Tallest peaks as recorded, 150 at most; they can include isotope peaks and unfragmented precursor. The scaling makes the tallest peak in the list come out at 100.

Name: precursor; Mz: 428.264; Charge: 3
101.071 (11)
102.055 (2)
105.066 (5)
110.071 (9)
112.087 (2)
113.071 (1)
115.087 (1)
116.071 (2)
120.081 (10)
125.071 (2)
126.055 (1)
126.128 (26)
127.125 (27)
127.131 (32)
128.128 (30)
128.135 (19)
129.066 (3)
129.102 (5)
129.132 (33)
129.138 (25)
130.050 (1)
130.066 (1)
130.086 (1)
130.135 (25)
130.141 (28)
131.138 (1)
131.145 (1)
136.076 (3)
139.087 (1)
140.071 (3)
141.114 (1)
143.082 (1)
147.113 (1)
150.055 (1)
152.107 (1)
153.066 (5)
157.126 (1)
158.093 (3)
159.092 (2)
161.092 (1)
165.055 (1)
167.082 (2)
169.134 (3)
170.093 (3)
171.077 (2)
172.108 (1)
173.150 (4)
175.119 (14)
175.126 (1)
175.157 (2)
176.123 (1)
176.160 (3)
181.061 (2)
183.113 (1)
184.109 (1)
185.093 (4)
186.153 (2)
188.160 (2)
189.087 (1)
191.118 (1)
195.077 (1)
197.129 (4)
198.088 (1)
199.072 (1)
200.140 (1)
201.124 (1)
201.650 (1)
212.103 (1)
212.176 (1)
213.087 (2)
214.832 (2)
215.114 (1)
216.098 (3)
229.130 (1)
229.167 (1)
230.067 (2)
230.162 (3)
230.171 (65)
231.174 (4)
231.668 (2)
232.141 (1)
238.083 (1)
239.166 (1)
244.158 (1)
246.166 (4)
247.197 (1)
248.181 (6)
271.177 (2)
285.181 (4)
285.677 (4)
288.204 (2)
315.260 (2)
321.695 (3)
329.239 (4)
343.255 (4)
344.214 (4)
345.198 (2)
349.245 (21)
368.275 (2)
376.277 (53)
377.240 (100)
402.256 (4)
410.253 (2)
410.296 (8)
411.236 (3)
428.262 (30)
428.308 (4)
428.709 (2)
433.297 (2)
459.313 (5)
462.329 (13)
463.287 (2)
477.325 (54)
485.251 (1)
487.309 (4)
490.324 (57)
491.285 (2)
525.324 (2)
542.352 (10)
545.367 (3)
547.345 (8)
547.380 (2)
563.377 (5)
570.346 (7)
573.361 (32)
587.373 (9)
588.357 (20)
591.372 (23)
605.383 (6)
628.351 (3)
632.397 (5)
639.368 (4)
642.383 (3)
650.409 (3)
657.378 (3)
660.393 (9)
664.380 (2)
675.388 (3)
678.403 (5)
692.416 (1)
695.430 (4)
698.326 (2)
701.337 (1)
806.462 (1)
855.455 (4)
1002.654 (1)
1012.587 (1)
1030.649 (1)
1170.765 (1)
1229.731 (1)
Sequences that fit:
1) [TMT6plex]-FLTSQTK[TMT6plex] (confidence 98%)
PTMs: a TMT 6/10/11-plex tag on the N-terminus and a TMT 6/10/11-plex tag on K7
Monoisotopic mass: 1281.7698 Da
Explained intensity: 75%
Bond coverage: 6 of 6
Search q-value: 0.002
Organism: Homo sapiens
Measured neutral mass: 1281.770 Da
Order not fixed by the main ion series: none
Peak annotations: 376.277 y1 +K[TMT6plex], 477.325 y2 +T, 239.166 y2^2, 605.383 y3 +Q, 692.416 y4 +S, 377.240 b1 +[TMT6plex]-F, 490.324 b2 +L, 591.372 b3 +T, 678.403 b4 +S, 806.462 b5 +Q, 459.313 y2-H2O, 230.162 y2-H2O^2, 587.373 y3-H2O, 588.357 y3-NH3, 675.388 y4-NH3, 573.361 b3-H2O, 660.393 b4-H2O, 349.245 a1, 462.329 a2, 563.377 a3, 650.409 a4, 428.262 p^3, 161.092 int TS-CO, 171.077 int TS-H2O, 189.087 int TS, 198.088 int SQ-H2O, 216.098 int SQ, 101.071 imm Q, 120.081 imm F, 230.171 cleaved tag, 126.128 reporter, 127.125 reporter, 127.131 reporter, 128.128 reporter, 128.135 reporter, 129.132 reporter, 129.138 reporter, 130.135 reporter, 130.141 reporter, 131.138 reporter, 131.145 reporter, 231.174 cleaved tag iso1

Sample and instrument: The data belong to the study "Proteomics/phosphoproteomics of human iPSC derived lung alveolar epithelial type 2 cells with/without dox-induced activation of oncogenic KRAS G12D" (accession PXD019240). Sample species: Homo sapiens. Recorded for this sample: strain: iPSC line with NKX2-1 GFP and SFTPC tdTomato reporters; material: iPSC-derived alveolar epithelial type 2 cells; genotype: doxycycline-inducible KRAS G12D in AAVS1; extract: whole proteome; tmt mix: doxycycline vs vehicle. Enzyme: trypsin. Instrument for these spectra: Q Exactive HF-X. The software merged each recognised isotope cluster into one peak at charge 1.